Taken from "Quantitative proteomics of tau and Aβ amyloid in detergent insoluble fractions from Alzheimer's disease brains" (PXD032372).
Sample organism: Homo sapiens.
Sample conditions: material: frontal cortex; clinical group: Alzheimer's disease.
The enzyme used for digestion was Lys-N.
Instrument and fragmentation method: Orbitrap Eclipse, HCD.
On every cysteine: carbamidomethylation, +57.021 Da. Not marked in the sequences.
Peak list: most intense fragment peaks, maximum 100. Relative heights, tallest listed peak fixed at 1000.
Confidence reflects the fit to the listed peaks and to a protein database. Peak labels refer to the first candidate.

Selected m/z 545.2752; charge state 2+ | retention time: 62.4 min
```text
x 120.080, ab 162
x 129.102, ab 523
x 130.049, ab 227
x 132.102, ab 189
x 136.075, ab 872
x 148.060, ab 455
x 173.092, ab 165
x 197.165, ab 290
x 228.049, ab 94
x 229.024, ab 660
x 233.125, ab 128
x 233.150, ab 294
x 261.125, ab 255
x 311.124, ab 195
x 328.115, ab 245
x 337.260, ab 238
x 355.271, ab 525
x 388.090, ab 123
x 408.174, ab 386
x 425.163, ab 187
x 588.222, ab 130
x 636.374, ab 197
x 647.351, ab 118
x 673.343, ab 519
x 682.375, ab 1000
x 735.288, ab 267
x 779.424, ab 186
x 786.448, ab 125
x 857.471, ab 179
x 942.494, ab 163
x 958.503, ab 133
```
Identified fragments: 682.375 = b6 | 136.075 = Y immonium | 355.271 = b3 | 148.060 = y1 | 408.174 = y3 | 735.288 = y6 | 261.125 = int. PY | 328.115 = int. PDD | 337.260 = b3-H2O | 130.049 = y1-H2O | 311.124 = y2 | 425.163 = int. PDDP | 779.424 = b7 | 942.494 = b8
Likeliest peptide: KLLPDDPYE, probability 99%
Calculated mass: 1088.5390 Da
Error: -2.9 ppm
Share of listed intensity explained: 56%
Cleavages seen: 4 of 8
Protein: Glutathione S-transferase omega-1 (GSTO1, P78417)
Location: 101-109
Taxon: Homo sapiens
Precursor neutral mass: 1088.536 Da